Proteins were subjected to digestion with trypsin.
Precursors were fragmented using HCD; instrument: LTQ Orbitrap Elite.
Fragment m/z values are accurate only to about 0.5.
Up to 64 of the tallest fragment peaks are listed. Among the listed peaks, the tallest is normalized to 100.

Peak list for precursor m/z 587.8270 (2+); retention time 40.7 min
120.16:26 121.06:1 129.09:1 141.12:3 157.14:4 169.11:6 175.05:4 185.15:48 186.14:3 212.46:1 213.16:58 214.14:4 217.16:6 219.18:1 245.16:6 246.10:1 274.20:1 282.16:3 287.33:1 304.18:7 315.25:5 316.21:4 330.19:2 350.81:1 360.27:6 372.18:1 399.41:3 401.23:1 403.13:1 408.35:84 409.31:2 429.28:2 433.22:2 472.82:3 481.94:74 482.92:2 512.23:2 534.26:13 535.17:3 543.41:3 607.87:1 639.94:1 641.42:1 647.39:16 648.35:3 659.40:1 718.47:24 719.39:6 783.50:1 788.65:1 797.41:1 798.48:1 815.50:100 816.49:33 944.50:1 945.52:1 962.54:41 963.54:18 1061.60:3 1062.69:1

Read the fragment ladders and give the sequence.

The uncharged mass of the precursor at m/z 587.8270 (2+) is 1173.639 Da.

y ladder as read from the C-terminus, with water plus a proton (19.018) as the base:
y1 175.05: +156.03 = R
y2 304.18: +129.13 = E
y3 433.22: +129.04 = E
y4 534.26: +101.04 = T
y5 647.39: +113.13 = L/I
y6 718.47: +71.08 = A
y7 815.50: +97.03 = P
y8 962.54: +147.04 = F
y9 1061.60: +99.06 = V
MH+ minus the last y ion: 113.05 = L/I

The b series is read from the N-terminus and starts from a proton (1.007):
b2 213.16: +212.15 = maybe D + P, or L/I + V; order not shown
b3 360.27: +147.11 = F
b? 641.42: +281.15 = an unresolved gap

matched_peptide = LVFPALTEER; calculated_mass = 1173.639 Da. The steps do not tell L from I, so the letters chosen there are not shown by the ladders.

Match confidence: 99%
Assignments: immonium F = 120.16 | y1-18 = 157.14 | y1 = 175.05 | a2 = 185.15 | b2 = 213.16 | y2 = 304.18 | y5-18^2 = 315.25 | b3 = 360.27 | y7-18^2 = 399.41 | y7^2 = 408.35 | a4 = 429.28 | y3 = 433.22 | y8-18^2 = 472.82 | y8^2 = 481.94 | y4 = 534.26 | y4 13C = 535.17 | b6 = 641.42 | y5 = 647.39 | y5 13C = 648.35 | y6 = 718.47 | y6 13C = 719.39 | y7 = 815.50 | y7 13C = 816.49 | y8 = 962.54 | y8 13C = 963.54 | y9 = 1061.60 | y9 13C = 1062.69